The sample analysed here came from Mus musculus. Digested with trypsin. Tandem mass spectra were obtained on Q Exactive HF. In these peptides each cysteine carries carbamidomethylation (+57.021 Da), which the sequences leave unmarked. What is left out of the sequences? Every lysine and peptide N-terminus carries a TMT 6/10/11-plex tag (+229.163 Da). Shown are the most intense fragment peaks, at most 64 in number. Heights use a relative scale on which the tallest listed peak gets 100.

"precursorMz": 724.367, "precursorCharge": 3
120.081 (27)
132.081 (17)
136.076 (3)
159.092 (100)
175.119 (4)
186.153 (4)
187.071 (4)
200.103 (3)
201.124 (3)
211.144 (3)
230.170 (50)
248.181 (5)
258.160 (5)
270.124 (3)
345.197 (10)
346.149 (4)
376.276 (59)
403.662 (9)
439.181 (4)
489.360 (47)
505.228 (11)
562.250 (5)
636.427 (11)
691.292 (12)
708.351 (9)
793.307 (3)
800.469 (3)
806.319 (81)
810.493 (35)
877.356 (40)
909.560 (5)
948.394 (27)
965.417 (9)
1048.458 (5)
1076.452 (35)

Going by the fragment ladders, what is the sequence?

Precursor m/z 724.367 at 3+ works out to 2170.079 Da neutral mass.

The y series is read from the C-terminus and starts from water plus a proton (19.018):
y1 376.276: +357.258 = K(+229.16)
y2 489.360: +113.084 = L/I
y3 636.427: +147.067 = F
y5 810.493: +174.066 = a mass that would fit S + S
y6 909.560: +99.067 = V
From the final y ion to the full peptide (MH+): 1261.53 = a gap of unknown composition

The b series goes from the N-terminus, and its starting value is a proton (1.007):
b1 345.197: +344.190 = D with the terminal +229.16
b2 505.228: +160.031 = C(+57.02)
b3 562.250: +57.022 = G
b4 691.292: +129.042 = E
b5 806.319: +115.027 = D
b6 877.356: +71.037 = A
b7 948.394: +71.038 = A
b8 1076.452: +128.058 = Q

Across the two ladders, b 1076.452 to the complement of y 909.560: 186.08 = W

Partial sequence: DCGEDAAQWV<174.066>FLK. L is written for L/I.

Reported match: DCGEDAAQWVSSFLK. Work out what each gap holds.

The gap of 174.066 is SS, calculated 174.064.
The whole peptide comes to 2170.077 Da, against 2170.079 measured.

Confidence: 99%
Annotated peaks:
376.276 y1 +K
489.360 y2 +L
636.427 y3 +F
810.493 y5 +SS
909.560 y6 +V
345.197 b1 +D
505.228 b2 +C
562.250 b3 +G
691.292 b4 +E
806.319 b5 +D
877.356 b6 +A
948.394 b7 +A
1076.452 b8 +Q
1048.458 a8
187.071 int GE
200.103 int AQ
120.081 F immonium
159.092 W immonium
230.170 cleaved tag